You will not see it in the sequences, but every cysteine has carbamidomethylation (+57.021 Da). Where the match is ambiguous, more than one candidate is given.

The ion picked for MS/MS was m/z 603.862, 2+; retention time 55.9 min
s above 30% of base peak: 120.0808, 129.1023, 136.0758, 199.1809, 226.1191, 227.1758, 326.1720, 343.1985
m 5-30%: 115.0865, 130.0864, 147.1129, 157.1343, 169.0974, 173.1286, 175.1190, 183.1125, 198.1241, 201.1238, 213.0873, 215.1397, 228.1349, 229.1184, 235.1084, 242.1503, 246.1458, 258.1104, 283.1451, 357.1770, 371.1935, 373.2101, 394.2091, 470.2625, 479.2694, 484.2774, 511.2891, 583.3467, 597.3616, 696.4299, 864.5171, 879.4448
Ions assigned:
246.1458,y2
343.1985,y3
511.2891,y5
227.1758,b2
597.3616,b5
696.4299,b6
864.5171,b8
228.1349,y2-H2O
229.1184,y2-NH3
326.1720,y3-NH3
199.1809,a2
357.1770,internal QEV
371.1935,internal IQE
394.2091,internal PAPQ
470.2625,internal IQEV
484.2774,internal IIQE
Candidate peptides:
- LIIQEVPAPQV, probability 0.99
Modifications: none

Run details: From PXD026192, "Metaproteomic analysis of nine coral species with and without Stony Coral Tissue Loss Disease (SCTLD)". Sample conditions: organism: Diploria labyrinthiformis; material: coral nubbin (tissue with skeleton). Cleavage enzyme: trypsin. The data come from Orbitrap Fusion Lumos.